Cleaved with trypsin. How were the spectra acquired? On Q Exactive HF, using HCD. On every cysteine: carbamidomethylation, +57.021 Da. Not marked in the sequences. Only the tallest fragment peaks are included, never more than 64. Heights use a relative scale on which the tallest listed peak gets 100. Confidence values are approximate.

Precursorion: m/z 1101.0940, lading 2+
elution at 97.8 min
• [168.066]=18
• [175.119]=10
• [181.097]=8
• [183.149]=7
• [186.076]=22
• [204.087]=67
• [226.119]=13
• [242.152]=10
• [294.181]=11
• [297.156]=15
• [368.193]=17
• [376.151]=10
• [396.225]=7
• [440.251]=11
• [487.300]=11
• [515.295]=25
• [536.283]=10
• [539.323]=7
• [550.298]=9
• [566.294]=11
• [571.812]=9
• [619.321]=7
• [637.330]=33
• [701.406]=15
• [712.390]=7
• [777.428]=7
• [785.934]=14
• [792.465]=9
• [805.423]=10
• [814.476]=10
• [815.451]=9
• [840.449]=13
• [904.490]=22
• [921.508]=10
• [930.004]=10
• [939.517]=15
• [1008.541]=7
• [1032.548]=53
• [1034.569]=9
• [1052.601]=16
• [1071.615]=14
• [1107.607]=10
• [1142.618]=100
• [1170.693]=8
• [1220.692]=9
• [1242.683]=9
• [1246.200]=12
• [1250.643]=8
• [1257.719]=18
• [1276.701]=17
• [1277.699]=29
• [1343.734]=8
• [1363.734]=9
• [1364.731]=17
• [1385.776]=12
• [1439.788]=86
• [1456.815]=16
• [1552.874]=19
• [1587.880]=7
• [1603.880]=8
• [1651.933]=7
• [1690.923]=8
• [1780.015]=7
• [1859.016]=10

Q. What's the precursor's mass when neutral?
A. It comes to 2200.173 Da, via (m/z − 1.00728) × 2.

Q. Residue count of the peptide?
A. 20 amino acid residues.

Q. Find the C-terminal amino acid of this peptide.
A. Residue: arginine (R).

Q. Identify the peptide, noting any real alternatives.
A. LQTPASFAQSVQELTIALQR
P(correct): 90%

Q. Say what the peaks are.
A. 1439.788 is y13-NH3; 1257.719 is y11; 1456.815 is y13; 1071.615 is y9; 1385.776 is y12; 487.300 is y4; 440.251 is b4; 1859.016 is y17; 242.152 is b2; 921.508 is y17-NH3++; 930.004 is y17++; 175.119 is y1; 1170.693 is y10; 1603.880 is y14; 1690.923 is y15

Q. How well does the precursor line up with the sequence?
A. Calculated m/z 1101.0999 implies an error of -5.3 ppm.

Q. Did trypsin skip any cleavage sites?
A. No site was missed.

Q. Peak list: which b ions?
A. b2 and b4.